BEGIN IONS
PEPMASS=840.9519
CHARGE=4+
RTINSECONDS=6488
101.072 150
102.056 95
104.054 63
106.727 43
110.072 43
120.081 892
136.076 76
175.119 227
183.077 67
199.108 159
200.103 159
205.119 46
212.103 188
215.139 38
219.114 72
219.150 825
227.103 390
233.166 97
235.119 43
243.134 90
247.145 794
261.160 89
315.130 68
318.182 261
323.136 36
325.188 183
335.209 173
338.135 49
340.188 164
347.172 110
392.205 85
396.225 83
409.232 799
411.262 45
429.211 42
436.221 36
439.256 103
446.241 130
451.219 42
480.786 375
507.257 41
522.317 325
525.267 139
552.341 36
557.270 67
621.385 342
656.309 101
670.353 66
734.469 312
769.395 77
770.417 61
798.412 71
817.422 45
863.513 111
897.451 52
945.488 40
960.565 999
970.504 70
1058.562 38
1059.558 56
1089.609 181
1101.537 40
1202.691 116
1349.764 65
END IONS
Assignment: VFAQPNLAEMIQK[GG]GEQLFLEPELVIPHR, probability 99%
Mass error: +2.5 ppm | Explained intensity: 90% | Source protein: Sphingomyelin phosphodiesterase 4 (SMPD4, Q9NXE4) | Protein positions: 511-538 | Precursor neutral mass: 3359.778 Da | Order not fixed by the main ion series: V1-F2, P5-L7, A8-E9, I11-L17, P26-H27
What each peak is:
* 101.072 = imm(Q)
* 102.056 = imm(E)
* 104.054 = imm(M)
* 110.072 = imm(H)
* 120.081 = imm(F)
* 175.119 = y_1
* 199.108 = int(EP-CO)
* 200.103 = int(AQ)
* 205.119 = y_3^2
* 212.103 = int(PN)
* 215.139 = int(LE-CO)
* 219.114 = int(FA)
* 219.150 = a_2
* 227.103 = int(EP)
* 233.166 = int(LF-CO)
* 235.119 = int(PH)
* 243.134 = int(LE)
* 247.145 = b_2
* 261.160 = int(LF)
* 315.130 = int(GEQ)
* 318.182 = b_3
* 325.188 = int(PNL)
* 340.188 = int(LEP)
* 347.172 = int(FAQ)
* 392.205 = y_3-NH3
* 396.225 = int(PNLA)
* 409.232 = y_3
* 429.211 = b_4-NH3
* 439.256 = int(PELV)
* 446.241 = b_4
* 480.786 = y_8^2
* 522.317 = y_4
* 525.267 = int(PNLAE)
* 552.341 = int(PELVI)
* 557.270 = int(QK[GG]GE)
* 621.385 = y_5
* 656.309 = int(PNLAEM)
* 734.469 = y_6
* 770.417 = b_7
* 863.513 = y_7
* 960.565 = y_8
* 970.504 = b_9
* 1089.609 = y_9
* 1101.537 = b_10
* 1202.691 = y_10
* 1349.764 = y_11

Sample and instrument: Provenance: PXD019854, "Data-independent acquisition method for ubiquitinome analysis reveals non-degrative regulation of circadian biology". Taxonomy: Homo sapiens. The sample: strain: U2OS; material: cells; treatment: MG132 (proteasome inhibitor); dose: 10 µM; time: 4 h; medium: DMEM with 10% fetal bovine serum; extract: diGly (K-ε-GG) antibody enrichment; fraction: pool P1. The peptides result from digestion with trypsin. The fragmentation method was HCD, and the measurements were made on Q Exactive.